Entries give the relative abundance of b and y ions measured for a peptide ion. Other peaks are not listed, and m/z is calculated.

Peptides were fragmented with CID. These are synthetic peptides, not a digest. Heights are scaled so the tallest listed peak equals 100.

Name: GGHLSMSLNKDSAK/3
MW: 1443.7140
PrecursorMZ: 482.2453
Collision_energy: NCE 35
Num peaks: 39
147.113 6 y1
153.095 1 y3(2+)
183.100 1 b4(2+)
210.608 1 y4(2+)
218.150 2 y2
252.109 28 b3
274.656 2 y5(2+)
292.136 1 b6(2+)
305.182 39 y3
331.677 10 y6(2+)
335.652 1 b7(2+)
365.193 17 b4
388.219 7 y7(2+)
392.195 2 b8(2+)
420.209 18 y4
431.735 8 y8(2+)
449.216 2 b9(2+)
452.225 9 b5
497.255 7 y9(2+)
540.771 44 y10(2+)
548.304 14 y5
570.777 34 b11(2+)
583.266 11 b6
597.313 100 y11(2+)
614.293 7 b12(2+)
649.812 17 b13(2+)
662.347 30 y6
665.843 7 y12(2+)
670.298 18 b7
694.354 1 y13(2+)
775.431 5 y7
783.382 6 b8
862.463 5 y8
897.425 5 b9
993.503 1 y9
1025.520 1 b10
1080.535 1 y10
1140.547 1 b11
1193.620 1 y11

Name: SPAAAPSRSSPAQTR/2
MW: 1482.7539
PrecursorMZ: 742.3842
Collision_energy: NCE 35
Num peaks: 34
256.129 49 b3
276.167 11 y2
327.166 57 b4
373.693 2 y7(2+)
398.203 61 b5
404.225 7 y3
413.214 1 b9(2+)
475.262 7 y4
495.256 6 b6
495.260 6 y9(2+)
505.257 5 b11(2+)
543.786 60 y10(2+)
572.315 100 y5
579.305 64 y11(2+)
604.805 8 b13(2+)
614.823 28 y12(2+)
650.342 36 y13(2+)
655.328 10 b14(2+)
659.347 49 y6
698.868 52 y14(2+)
738.389 3 b8
746.379 43 y7
825.421 23 b9
902.480 3 y8
912.453 85 b10
989.512 3 y9
1009.506 12 b11
1080.543 38 b12
1086.565 32 y10
1157.602 3 y11
1208.602 38 b13
1228.639 5 y12
1299.676 1 y13
1309.650 59 b14

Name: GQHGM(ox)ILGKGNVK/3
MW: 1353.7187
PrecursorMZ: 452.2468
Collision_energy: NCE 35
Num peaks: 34
147.113 2 y1
186.087 9 b2
209.126 1 y4(2+)
246.181 1 y2
273.174 1 y5(2+)
301.685 3 y6(2+)
320.647 1 b6(2+)
323.146 5 b3
358.227 3 y7(2+)
360.224 1 y3
377.189 2 b7(2+)
380.168 1 b4
405.700 1 b8(2+)
414.769 2 y8(2+)
417.246 4 y4
469.747 1 b9(2+)
488.286 2 y9(2+)
498.258 1 b10(2+)
516.797 43 y10(2+)
527.203 2 b5
545.341 2 y5
555.280 2 b11(2+)
585.327 100 y11(2+)
602.362 17 y6
604.814 6 b12(2+)
640.287 4 b6
649.356 1 y12(2+)
715.446 3 y7
753.371 3 b7
810.393 1 b8
828.530 1 y8
938.488 1 b9
975.566 1 y9
1032.587 1 y10

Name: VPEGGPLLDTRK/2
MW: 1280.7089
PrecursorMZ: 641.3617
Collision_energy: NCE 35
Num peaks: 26
197.128 2 b2
303.214 1 y2
326.171 3 b3
373.232 1 y6(2+)
383.193 2 b4
404.262 40 y3
440.214 4 b5
450.269 4 y8(2+)
478.780 12 y9(2+)
519.289 10 y4
537.267 1 b6
543.301 15 y10(2+)
568.309 10 b11(2+)
591.828 100 y11(2+)
632.373 77 y5
650.351 3 b7
745.457 2 y6
763.435 7 b8
842.509 14 y7
878.462 42 b9
899.531 5 y8
956.552 17 y9
979.509 1 b10
1085.595 9 y10
1135.611 2 b11
1182.648 2 y11

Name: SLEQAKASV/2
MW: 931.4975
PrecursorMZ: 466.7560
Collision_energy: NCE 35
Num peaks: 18
202.629 4 y4(2+)
205.118 17 y2
238.147 1 y5(2+)
276.155 14 y3
302.177 2 y6(2+)
329.182 2 b6(2+)
330.166 23 b3
404.250 37 y4
423.240 5 y8(2+)
458.225 1 b4
475.287 43 y5
529.262 24 b5
603.346 60 y6
657.357 13 b6
728.394 29 b7
732.389 100 y7
815.426 44 b8
845.473 1 y8

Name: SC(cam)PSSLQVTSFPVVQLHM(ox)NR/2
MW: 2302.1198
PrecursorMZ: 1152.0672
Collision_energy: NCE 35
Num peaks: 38
345.123 1 b3
432.155 1 b4
436.197 3 y3
519.187 1 b5
573.256 7 y4
628.832 1 y10(2+)
632.271 2 b6
672.348 2 y11(2+)
686.340 7 y5
722.872 1 y12(2+)
760.329 2 b7
772.406 2 y13(2+)
814.399 18 y6
836.435 2 y14(2+)
859.398 12 b8
892.977 3 y15(2+)
913.467 16 y7
934.472 2 b17(2+)
960.445 10 b9
1012.536 2 y8
1047.478 6 b10
1065.011 2 b19(2+)
1108.551 12 y19(2+)
1109.588 100 y9
1194.546 8 b11
1256.657 28 y10
1291.599 1 b12
1343.689 27 y11
1390.667 3 b13
1444.737 40 y12
1489.736 4 b14
1543.805 14 y13
1617.794 5 b15
1671.864 15 y14
1730.878 2 b16
1784.948 2 y15
1867.937 7 b17
1959.012 1 y17